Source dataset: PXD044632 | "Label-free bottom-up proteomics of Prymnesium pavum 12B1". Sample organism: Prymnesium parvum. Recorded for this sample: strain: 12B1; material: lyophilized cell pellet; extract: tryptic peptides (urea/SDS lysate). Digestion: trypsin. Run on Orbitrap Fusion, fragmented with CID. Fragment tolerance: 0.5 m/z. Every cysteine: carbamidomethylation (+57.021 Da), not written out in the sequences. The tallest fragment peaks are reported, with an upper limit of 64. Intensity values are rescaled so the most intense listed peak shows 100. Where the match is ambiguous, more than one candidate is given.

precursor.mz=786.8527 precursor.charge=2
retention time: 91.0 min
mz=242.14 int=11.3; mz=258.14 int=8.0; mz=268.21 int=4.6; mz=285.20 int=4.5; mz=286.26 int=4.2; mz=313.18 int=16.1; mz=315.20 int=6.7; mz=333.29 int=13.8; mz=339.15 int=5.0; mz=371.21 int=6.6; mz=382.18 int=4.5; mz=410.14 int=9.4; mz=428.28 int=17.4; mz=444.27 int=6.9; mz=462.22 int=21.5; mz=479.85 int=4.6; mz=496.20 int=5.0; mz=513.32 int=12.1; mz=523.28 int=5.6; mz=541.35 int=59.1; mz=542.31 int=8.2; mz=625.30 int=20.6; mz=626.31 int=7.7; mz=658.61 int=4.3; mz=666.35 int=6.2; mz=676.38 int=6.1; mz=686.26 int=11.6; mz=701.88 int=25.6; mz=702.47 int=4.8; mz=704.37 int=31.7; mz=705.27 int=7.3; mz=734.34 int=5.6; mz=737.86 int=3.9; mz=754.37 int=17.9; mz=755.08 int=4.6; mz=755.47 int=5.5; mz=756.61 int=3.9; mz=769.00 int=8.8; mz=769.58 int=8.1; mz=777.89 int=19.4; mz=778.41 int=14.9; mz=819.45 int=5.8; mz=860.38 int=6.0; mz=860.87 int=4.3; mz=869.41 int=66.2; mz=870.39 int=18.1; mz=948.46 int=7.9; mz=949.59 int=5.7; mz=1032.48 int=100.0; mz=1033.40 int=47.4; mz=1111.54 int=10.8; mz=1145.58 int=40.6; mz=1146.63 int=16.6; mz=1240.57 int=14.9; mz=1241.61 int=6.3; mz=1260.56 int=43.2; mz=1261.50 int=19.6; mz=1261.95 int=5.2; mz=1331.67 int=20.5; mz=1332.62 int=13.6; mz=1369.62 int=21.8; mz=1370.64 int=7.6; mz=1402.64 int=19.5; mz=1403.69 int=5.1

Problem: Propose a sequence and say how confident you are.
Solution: GIAADLYDEYEEGK (confident, 99%)

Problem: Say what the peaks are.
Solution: 1032.48: y8; 869.41: y7; 541.35: b6; 1033.40: y8 isotope; 1260.56: y10; 1145.58: y9; 704.37: b7; 701.88: y12++; 1369.62: b12; 462.22: y4; 625.30: y5; 1331.67: y11; 1261.50: y10 isotope; 1402.64: y12; 777.89: p-H2O++; 870.39: y7 isotope; 754.37: y6; 428.28: b5; 1146.63: y9 isotope; 313.18: b4; 1240.57: b11; 333.29: y3; 1332.62: y11 isotope; 513.32: a6; 242.14: b3; 1111.54: b10; 410.14: b5-H2O; 542.31: b6 isotope; 948.46: b9; 626.31: y5 isotope; 1370.64: b12 isotope; 705.27: b7 isotope; 444.27: y4-H2O; 315.20: y3-H2O; 1241.61: b11 isotope; 666.35: y11++; 676.38: a7; 819.45: b8; 949.59: b9 isotope; 523.28: b6-H2O; 1403.69: y12 isotope; 285.20: a4

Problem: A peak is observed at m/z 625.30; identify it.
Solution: What appears at m/z 625.30 is y5, namely the last 5 residues (YEEGK), charge 1+.

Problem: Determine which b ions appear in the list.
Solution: b3, b4, b5, b6, b7, b8, b9, b10, b11 and b12.

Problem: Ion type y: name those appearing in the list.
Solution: y3, y4, y5, y6, y7, y8, y9, y10, y11 and y12.